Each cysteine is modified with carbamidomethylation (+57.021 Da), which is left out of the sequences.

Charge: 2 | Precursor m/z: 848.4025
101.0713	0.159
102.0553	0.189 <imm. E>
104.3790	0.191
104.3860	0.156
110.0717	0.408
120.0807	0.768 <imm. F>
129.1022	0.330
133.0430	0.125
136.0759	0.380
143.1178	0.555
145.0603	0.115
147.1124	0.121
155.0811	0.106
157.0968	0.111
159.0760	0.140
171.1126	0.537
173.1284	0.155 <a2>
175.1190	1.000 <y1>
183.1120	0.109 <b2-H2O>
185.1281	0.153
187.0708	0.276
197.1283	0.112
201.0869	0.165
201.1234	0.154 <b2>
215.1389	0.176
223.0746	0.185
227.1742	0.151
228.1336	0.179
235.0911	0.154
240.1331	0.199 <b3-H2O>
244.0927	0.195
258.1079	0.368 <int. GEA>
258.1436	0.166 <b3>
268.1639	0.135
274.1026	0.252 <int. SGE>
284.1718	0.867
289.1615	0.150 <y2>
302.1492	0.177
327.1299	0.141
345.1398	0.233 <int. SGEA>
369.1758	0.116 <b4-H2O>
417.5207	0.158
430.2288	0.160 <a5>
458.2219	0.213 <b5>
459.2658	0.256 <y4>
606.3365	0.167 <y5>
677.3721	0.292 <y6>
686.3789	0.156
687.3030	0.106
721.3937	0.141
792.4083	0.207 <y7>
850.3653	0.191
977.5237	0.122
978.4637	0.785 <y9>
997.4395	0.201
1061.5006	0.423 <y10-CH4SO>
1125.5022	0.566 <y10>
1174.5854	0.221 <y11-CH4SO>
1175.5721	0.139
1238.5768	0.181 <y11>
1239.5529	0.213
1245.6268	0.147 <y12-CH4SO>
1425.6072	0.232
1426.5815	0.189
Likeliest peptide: LSGEALM[Oxidation]GEDAFGINR
How sure: 99%
Modifications: oxidation on M7; Formula: C71H114N20O26S; Calculated mass: 1694.7934 Da; Precursor mass error: -1.7 ppm; Explained intensity: 47%; Bond coverage: 11 of 15; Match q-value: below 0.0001; Source protein: Uridylate kinase (pyrH, Q7WJ92); Residues: 13-28; Organism: Bordetella bronchiseptica; Precursor neutral mass: 1694.790 Da; Order not shown by the fragments: L1-S2, E4-A5, G8-E9, G13-I14

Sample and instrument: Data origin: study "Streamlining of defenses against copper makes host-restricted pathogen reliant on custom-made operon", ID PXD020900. The sample under study is from Bordetella bronchiseptica. Experimental condition: material: cells; medium: Stainer-Scholte medium. Peptides were generated by digestion with trypsin. Mass spectrometer: Q Exactive.